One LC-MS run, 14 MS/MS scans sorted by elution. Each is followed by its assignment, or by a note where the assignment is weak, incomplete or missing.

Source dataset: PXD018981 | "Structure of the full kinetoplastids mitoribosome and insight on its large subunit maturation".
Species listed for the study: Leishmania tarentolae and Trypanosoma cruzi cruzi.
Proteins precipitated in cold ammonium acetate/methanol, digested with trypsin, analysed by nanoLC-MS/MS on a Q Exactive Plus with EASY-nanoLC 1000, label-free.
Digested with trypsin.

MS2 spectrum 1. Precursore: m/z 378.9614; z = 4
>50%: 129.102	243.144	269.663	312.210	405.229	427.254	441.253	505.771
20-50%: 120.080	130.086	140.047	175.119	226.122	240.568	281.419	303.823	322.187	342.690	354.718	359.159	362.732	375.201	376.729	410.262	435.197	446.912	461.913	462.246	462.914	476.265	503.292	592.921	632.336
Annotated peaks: [(129.102, "y1-H2O"), (130.086, "y1-NH3"), (243.144, "y4-H2O²⁺"), (269.663, "b4²⁺"), (376.729, "b6²⁺"), (410.262, "b3"), (441.253, "b7²⁺"), (503.292, "y4"), (505.771, "b8²⁺"), (632.336, "y5")]
Peptide call: RRPQLTEEERAK
Match confidence: fairly high
Calculated mass: 1511.8168 Da
Bond coverage: 5 of 11
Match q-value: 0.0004
Protein: Uncharacterized protein (Tc00.1047053507053.40, Q4DTK1)
Species: Trypanosoma cruzi
Stretches of unproven order: R1-P3, L5-T6, E9-K12

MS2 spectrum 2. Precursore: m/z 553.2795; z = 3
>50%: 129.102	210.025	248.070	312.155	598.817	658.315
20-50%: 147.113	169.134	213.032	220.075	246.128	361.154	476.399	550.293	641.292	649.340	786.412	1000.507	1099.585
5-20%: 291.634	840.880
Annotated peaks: [(129.102, "y1-H2O"), (147.113, "y1"), (220.075, "a2"), (248.070, "b2"), (312.155, "internal PVD"), (361.154, "b3"), (550.293, "y10²⁺"), (598.817, "y11²⁺"), (641.292, "y6-NH3"), (649.340, "y12²⁺"), (658.315, "b6"), (786.412, "y7"), (1000.507, "b9"), (1099.585, "y10")]
Peptide call: SC[+57.0215]LTPVDVKPNDANK
Match confidence: high
Calculated mass: 1656.8141 Da
Bond coverage: 8 of 14
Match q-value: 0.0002
Stretches of unproven order: S1-C2, D7-V8, P10-N14

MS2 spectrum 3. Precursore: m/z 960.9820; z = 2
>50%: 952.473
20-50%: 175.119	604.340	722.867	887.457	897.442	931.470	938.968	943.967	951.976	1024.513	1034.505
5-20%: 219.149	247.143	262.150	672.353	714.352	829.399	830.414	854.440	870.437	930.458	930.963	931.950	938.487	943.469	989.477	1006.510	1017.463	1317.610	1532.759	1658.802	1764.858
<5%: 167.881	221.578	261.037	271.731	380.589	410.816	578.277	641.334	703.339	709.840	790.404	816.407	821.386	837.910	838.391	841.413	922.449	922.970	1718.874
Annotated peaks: [(175.119, "y1"), (219.149, "a2"), (247.143, "b2"), (262.150, "y2"), (578.277, "b5"), (604.340, "y5"), (709.840, "b12²⁺"), (714.352, "y12-NH3²⁺"), (722.867, "y12²⁺"), (790.404, "y7"), (829.399, "y14-NH3²⁺"), (830.414, "b14²⁺"), (837.910, "y14²⁺"), (870.437, "y8-NH3"), (887.457, "y8"), (897.442, "b7"), (951.976, "p-H2O²⁺"), (952.473, "p-NH3²⁺"), (1006.510, "y9-H2O"), (1024.513, "y9"), (1034.505, "b8"), (1317.610, "b11")]
Peptide call: FVTETYRHPGETLQSR
Match confidence: high
Calculated mass: 1919.9490 Da
Bond coverage: 10 of 15
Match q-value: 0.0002
Stretches of unproven order: F1-V2, T3-E4, Y6-R7, G10-E11, L13-Q14

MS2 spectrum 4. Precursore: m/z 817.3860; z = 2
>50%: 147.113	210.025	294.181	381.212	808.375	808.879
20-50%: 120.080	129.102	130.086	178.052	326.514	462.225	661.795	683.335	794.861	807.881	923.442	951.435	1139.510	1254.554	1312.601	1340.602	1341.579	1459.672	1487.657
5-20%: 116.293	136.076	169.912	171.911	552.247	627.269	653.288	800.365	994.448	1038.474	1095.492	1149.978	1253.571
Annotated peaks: [(120.080, "F immonium"), (129.102, "y1-H2O"), (130.086, "y1-NH3"), (136.076, "Y immonium"), (147.113, "y1"), (294.181, "y2"), (381.212, "y3"), (661.795, "b12-H2O²⁺"), (683.335, "y6"), (808.375, "p-H2O²⁺"), (808.879, "p-NH3²⁺"), (923.442, "a8"), (951.435, "b8"), (1038.474, "b9"), (1139.510, "b10"), (1487.657, "b13")]
Peptide call: MTYREGNVSTNSFK
Match confidence: fairly high
Calculated mass: 1632.7566 Da
Bond coverage: 6 of 13
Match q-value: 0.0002
Stretches of unproven order: M1-V8

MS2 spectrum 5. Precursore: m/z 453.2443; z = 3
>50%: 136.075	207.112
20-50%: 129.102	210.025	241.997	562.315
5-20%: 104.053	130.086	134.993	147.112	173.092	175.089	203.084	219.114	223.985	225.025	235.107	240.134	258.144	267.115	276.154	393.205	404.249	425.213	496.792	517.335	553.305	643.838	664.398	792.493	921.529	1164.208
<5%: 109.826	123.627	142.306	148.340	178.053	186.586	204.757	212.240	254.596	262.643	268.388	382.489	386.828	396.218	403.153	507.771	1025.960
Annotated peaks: [(104.053, "M immonium"), (129.102, "y1-H2O"), (130.086, "y1-NH3"), (136.075, "Y immonium"), (147.112, "y1"), (175.089, "internal MA-CO"), (203.084, "internal MA"), (207.112, "a2"), (235.107, "b2"), (258.144, "y2-H2O"), (276.154, "y2"), (404.249, "y3"), (496.792, "y8²⁺"), (517.335, "y4"), (553.305, "y9-H2O²⁺"), (562.315, "y9²⁺"), (643.838, "y10²⁺"), (664.398, "y5"), (792.493, "y6"), (921.529, "y7")]
Peptide call: AYMAEKFLKEK
Match confidence: high
Calculated mass: 1356.7112 Da
Bond coverage: 10 of 10
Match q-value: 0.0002
Stretches of unproven order: none

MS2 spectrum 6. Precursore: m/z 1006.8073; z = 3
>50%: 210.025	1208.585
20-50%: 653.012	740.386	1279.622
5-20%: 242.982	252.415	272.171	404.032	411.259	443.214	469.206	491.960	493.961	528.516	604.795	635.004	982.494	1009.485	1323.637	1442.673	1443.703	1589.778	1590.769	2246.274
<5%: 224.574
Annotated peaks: [(443.214, "y3"), (469.206, "internal PENQ"), (604.795, "y10²⁺"), (740.386, "y6"), (982.494, "y8"), (1208.585, "y10"), (1279.622, "y11"), (1442.673, "y12"), (1443.703, "y25-H2O²⁺"), (1589.778, "y13"), (1590.769, "y13 13C")]
Peptide call: GGSATTAEQKQQNQFYAPENQPISMHR
Match confidence: fairly high
Calculated mass: 3017.4050 Da
Bond coverage: 7 of 26
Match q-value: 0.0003
Stretches of unproven order: G1-Q14, P18-E19, N20-Q21, P22-S24, M25-R27

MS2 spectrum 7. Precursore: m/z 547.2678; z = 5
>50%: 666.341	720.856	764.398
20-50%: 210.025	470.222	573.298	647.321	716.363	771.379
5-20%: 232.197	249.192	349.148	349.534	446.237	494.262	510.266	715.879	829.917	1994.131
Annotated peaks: [(349.148, "internal QYG"), (470.222, "b5"), (494.262, "y8²⁺"), (573.298, "y10²⁺"), (666.341, "y11²⁺"), (715.879, "y12²⁺"), (764.398, "y13²⁺"), (829.917, "y14²⁺")]
Peptide call: SGEPVQQYGQMPVWTGPHRQHANK
Match confidence: fairly high
Calculated mass: 2731.3038 Da
Bond coverage: 7 of 23
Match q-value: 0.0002
Stretches of unproven order: S1-V5, Q6-Q10, T15-G16, P17-K24

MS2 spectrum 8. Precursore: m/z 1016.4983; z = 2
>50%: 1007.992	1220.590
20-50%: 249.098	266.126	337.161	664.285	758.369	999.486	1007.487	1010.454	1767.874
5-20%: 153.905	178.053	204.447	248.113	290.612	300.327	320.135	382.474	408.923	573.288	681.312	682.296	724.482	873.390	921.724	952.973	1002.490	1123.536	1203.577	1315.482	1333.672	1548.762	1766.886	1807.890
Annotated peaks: [(248.113, "b2-H2O"), (249.098, "b2-NH3"), (266.126, "b2"), (320.135, "b3-NH3"), (337.161, "b3"), (573.288, "y5"), (681.312, "b6-H2O"), (682.296, "b6-NH3"), (758.369, "y7"), (873.390, "y8"), (1007.487, "p-H2O²⁺"), (1007.992, "p-NH3²⁺"), (1010.454, "y9"), (1123.536, "y10"), (1220.590, "y11"), (1333.672, "y12"), (1548.762, "y14")]
Peptide call: QHAFNTLPLHDANHFGGR
Match confidence: high
Calculated mass: 2030.9823 Da
Bond coverage: 10 of 17
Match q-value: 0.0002
Stretches of unproven order: Q1-H2, N5-T6, A12-N13, H14-R18

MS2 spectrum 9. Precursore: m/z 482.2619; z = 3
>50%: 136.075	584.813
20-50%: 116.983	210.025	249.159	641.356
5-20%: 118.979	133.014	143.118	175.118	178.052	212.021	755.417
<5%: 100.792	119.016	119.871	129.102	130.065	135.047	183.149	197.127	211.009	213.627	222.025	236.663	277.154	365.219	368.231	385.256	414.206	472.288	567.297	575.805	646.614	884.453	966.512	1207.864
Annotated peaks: [(136.075, "Y immonium"), (175.118, "y1"), (249.159, "a2"), (277.154, "b2"), (368.231, "y3-NH3"), (385.256, "y3"), (414.206, "internal GARE"), (472.288, "y4"), (575.805, "y10-H2O²⁺"), (584.813, "y10²⁺"), (641.356, "y11²⁺"), (755.417, "y6"), (884.453, "y7")]
Peptide call: YIGAREPWSPIR
Match confidence: high
Calculated mass: 1443.7623 Da
Bond coverage: 7 of 11
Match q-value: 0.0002
Stretches of unproven order: G3-R5, P7-W8, P10-I11

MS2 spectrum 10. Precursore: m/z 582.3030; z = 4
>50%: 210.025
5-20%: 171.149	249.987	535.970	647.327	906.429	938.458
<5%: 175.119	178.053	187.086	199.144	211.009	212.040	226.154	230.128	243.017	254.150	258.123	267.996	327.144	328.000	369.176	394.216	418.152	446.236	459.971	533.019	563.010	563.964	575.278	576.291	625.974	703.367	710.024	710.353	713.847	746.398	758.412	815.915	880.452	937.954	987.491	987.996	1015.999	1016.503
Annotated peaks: [(171.149, "a2"), (175.119, "y1"), (199.144, "b2"), (446.236, "y4"), (575.278, "y5"), (703.367, "y6"), (710.024, "y19³⁺"), (710.353, "y19³⁺ 13C"), (746.398, "b14-NH3²⁺"), (758.412, "y13²⁺"), (815.915, "y14²⁺"), (880.452, "y15²⁺"), (937.954, "y16²⁺"), (938.458, "y16²⁺ 13C"), (987.491, "y17²⁺"), (987.996, "y17²⁺ 13C"), (1015.999, "y18²⁺")]
Peptide call: VVPGVDEDELLRVSDKEGVDR
Match confidence: high
Calculated mass: 2325.1812 Da
Bond coverage: 11 of 20
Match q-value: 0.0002
Stretches of unproven order: E9-D15, G18-D20

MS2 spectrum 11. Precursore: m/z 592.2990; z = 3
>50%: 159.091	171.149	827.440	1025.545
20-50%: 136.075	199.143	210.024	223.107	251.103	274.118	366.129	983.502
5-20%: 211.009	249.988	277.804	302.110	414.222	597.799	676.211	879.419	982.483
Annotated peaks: [(136.075, "Y immonium"), (159.091, "W immonium"), (171.149, "a2"), (199.143, "b2"), (223.107, "internal SY-CO"), (251.103, "internal SY"), (366.129, "internal SYD"), (414.222, "y7²⁺"), (597.799, "y10-NH3²⁺"), (827.440, "y7"), (1025.545, "y9")]
Peptide call: VVSYDWPTPHFDALK
Match confidence: low

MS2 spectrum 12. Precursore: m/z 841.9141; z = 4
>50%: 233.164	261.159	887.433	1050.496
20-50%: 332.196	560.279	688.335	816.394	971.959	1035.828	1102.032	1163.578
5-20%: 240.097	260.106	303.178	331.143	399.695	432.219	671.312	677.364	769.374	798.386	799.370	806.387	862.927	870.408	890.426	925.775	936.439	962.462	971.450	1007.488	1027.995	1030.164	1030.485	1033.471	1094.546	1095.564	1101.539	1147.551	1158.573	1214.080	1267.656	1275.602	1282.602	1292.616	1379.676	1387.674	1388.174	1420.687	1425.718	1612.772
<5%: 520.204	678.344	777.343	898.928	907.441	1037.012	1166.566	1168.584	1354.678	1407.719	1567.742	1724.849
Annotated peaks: [(233.164, "a2"), (260.106, "internal MQ"), (261.159, "b2"), (303.178, "y2"), (331.143, "internal AMQ"), (332.196, "b3"), (399.695, "y6-H2O²⁺"), (432.219, "y3"), (520.204, "internal EDFQ"), (560.279, "y4"), (671.312, "b6-NH3"), (677.364, "internal PIHTEV"), (798.386, "y6-H2O"), (799.370, "y6-NH3"), (816.394, "y6"), (870.408, "y7-NH3"), (887.433, "y7"), (890.426, "b16-H2O²⁺"), (1027.995, "b18-H2O²⁺"), (1033.471, "y8-NH3"), (1037.012, "b18²⁺"), (1050.496, "y8"), (1101.539, "b19²⁺"), (1102.032, "b19²⁺ 13C"), (1163.578, "y9"), (1168.584, "b10"), (1214.080, "y20²⁺"), (1267.656, "b11"), (1275.602, "y10-NH3"), (1282.602, "y21²⁺"), (1292.616, "y10"), (1354.678, "b12"), (1387.674, "y23²⁺"), (1388.174, "y23²⁺ 13C"), (1407.719, "b13-H2O"), (1420.687, "y11"), (1425.718, "b13"), (1567.742, "y12")]
Peptide call: FLAMQPIHTEVSAKEDFQEIYAQQQEQR
Match confidence: high
Calculated mass: 3363.6194 Da
Bond coverage: 19 of 27
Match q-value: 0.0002
Stretches of unproven order: F1-L2, M4-Q5, P6-I7, T9-E10, K14-D16, Q27-R28

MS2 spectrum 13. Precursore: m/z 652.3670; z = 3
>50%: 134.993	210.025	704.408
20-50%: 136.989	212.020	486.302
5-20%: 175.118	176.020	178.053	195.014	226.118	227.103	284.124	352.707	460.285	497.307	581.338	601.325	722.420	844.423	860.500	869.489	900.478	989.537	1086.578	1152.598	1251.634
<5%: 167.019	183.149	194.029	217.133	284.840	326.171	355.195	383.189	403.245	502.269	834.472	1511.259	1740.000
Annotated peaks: [(175.118, "y1"), (284.124, "internal PEG"), (352.707, "y6²⁺"), (383.189, "internal PEGV"), (460.285, "y4"), (497.307, "b5"), (704.408, "y6"), (722.420, "b7"), (860.500, "y8"), (869.489, "b8"), (989.537, "y9"), (1086.578, "y10"), (1152.598, "b11")]
Peptide call: KGPLTPQFPEGVPFTAIR
Match confidence: fairly high
Calculated mass: 1954.0676 Da
Bond coverage: 9 of 17
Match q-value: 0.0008
Stretches of unproven order: K1-T5, P6-Q7, P13-F14, T15-I17

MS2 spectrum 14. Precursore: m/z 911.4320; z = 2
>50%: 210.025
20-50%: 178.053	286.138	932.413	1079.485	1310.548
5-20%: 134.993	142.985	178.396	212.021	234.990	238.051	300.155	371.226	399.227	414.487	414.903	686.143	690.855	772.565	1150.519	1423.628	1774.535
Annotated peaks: [(286.138, "b3"), (300.155, "internal ADI"), (371.226, "a4"), (399.227, "b4"), (932.413, "y8"), (1079.485, "y9"), (1150.519, "y10"), (1310.548, "y11"), (1423.628, "y12")]
Peptide call: VADILC[+57.0215]AFGFQHAGC[+57.0215]R
Match confidence: fairly high
Calculated mass: 1820.8450 Da
Bond coverage: 6 of 15
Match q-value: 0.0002
Stretches of unproven order: V1-D3, G9-R16